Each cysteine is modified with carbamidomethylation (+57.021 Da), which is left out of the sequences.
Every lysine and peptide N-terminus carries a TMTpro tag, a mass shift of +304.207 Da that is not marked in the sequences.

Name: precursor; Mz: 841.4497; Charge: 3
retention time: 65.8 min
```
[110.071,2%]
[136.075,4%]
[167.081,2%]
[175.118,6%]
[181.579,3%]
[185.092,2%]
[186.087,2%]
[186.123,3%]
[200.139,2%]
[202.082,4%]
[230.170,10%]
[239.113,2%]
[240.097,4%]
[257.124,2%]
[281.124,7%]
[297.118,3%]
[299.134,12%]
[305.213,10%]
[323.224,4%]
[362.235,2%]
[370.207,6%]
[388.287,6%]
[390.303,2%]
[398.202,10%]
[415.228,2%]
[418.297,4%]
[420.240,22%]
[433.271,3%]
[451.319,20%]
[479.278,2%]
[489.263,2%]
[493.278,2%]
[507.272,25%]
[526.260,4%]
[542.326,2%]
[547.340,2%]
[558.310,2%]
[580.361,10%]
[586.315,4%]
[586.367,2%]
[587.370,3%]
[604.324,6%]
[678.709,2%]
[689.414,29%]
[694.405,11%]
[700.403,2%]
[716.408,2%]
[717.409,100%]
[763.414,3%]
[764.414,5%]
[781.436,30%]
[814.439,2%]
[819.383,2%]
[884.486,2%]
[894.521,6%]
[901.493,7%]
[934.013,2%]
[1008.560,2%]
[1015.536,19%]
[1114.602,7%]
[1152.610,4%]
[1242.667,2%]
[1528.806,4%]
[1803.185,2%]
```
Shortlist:
1) DSPLPSNVQQGSNISNEK | very strong, 99%
Modifications: only the fixed ones; Elemental formula: C94[13C]14H178N26[15N]4O38; Cleavages seen: 15 of 17; From protein: TBC1 domain family member 8B (Tbc1d8b, A3KGB4); Location: 716-733; Protein's organism: Mus musculus
Fragment ions:
mz,ion
451.319,y1
580.361,y2
694.405,y3
781.436,y4
894.521,y5
1008.560,y6
1152.610,y8
420.240,b1
507.272,b2
604.324,b3
717.409,b4
901.493,b6
1015.536,b7
1114.602,b8
1242.667,b9
764.414,y4-NH3
489.263,b2-H2O
586.315,b3-H2O
479.278,a2
689.414,a4
167.081,internal SP-H2O
185.092,internal SP
186.087,internal QG
202.082,internal SN
257.124,internal QQ
281.124,internal PSN-H2O
299.134,internal PSN
398.202,internal PSNV
526.260,internal PSNVQ
305.213,cleaved tag

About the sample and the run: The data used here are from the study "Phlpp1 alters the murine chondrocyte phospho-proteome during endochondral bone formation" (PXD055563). The sample was sourced from Mus musculus. Sample details: material: chondrocytes; extract: total protein (unenriched); fraction: 10. Proteolysis: trypsin. The instrument used was Orbitrap Fusion Lumos.